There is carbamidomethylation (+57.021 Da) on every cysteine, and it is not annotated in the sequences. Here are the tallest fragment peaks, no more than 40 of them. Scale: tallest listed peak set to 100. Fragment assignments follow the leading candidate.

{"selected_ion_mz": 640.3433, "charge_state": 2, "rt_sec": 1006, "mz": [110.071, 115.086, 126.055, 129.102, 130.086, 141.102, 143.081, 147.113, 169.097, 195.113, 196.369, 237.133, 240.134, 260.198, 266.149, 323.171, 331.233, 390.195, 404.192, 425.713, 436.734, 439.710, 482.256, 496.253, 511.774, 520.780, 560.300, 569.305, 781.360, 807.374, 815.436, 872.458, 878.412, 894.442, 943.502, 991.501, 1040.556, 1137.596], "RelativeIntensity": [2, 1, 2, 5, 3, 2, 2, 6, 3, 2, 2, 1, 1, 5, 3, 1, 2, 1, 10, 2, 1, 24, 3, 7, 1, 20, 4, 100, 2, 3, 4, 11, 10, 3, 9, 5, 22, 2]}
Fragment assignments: y1 147.113; y2 260.198; y3 331.233; y7 815.436; y8 872.458; y8^2+ 436.734; y9 943.502; y10 1040.556; y10^2+ 520.780; y11 1137.596; y11^2+ 569.305; b2 143.081; b3 240.134; y1-H2O 129.102; y1-NH3 130.086; y10-H2O^2+ 511.774; y11-H2O^2+ 560.300; a2 115.086; AP-CO internal 141.102; AP internal 169.097; PP internal 195.113; APP internal 266.149; PPAG internal 323.171; Imm-H 110.071
Leading candidate: AAPPAGPYSHAIK
Match probability: 99%
Modifications: none
Molecular formula: C59H90N16O16
Calculated monoisotopic mass: 1278.6721 Da
Intensity explained: 74%
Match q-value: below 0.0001
Protein match: Uncharacterized protein (SMACR_08484, A0A8S9A3U1)
Residues the ladder does not order: P7-H10

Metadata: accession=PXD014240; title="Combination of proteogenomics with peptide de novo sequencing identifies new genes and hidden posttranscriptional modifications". Material from Sordaria macrospora was analysed. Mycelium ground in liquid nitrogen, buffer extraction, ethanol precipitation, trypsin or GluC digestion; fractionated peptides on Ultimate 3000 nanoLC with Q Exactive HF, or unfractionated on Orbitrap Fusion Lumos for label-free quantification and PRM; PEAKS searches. Experimental condition: strain: R19027 (wild type); genotype: wild type; genome: PRJNA391581; material: mycelium; time: 7 days; medium: BMM liquid medium; method: trypsin digestion, pH 8. Protease: trypsin.